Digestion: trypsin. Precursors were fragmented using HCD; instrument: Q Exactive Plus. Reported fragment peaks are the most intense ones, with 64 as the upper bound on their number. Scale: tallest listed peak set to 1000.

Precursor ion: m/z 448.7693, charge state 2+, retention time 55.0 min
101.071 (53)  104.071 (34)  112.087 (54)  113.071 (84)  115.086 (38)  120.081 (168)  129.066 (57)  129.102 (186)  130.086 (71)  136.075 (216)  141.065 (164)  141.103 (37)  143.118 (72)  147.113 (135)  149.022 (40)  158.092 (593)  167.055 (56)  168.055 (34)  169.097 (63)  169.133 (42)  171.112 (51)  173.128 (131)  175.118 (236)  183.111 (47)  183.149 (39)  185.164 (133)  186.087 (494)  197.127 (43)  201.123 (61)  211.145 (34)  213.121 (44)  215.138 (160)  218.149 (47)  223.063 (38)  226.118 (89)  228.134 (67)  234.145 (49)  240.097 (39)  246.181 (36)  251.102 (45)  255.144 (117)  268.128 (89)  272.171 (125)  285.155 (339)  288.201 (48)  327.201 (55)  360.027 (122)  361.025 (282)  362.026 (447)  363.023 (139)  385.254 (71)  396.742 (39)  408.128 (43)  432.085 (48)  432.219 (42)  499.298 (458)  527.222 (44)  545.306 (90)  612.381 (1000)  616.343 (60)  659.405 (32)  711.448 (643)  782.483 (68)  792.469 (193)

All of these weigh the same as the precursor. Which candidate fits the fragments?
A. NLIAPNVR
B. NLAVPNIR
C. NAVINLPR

Answer: C
Matched ions (b and y): 3 for A, 5 for B and 9 for C.

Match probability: 0.99
Peaks accounted for:
m/z 175.118: y1
m/z 272.171: y2
m/z 385.254: y3
m/z 499.298: y4
m/z 612.381: y5
m/z 711.448: y6
m/z 782.483: y7
m/z 186.087: b2
m/z 285.155: b3
m/z 255.144: y2-NH3
m/z 268.128: b3-NH3
m/z 158.092: a2
m/z 143.118: internal AV-CO
m/z 171.112: internal AV
m/z 183.149: internal LP-CO
m/z 211.145: internal LP
m/z 228.134: internal IN
m/z 327.201: internal VIN
m/z 112.087: immonium R-NH3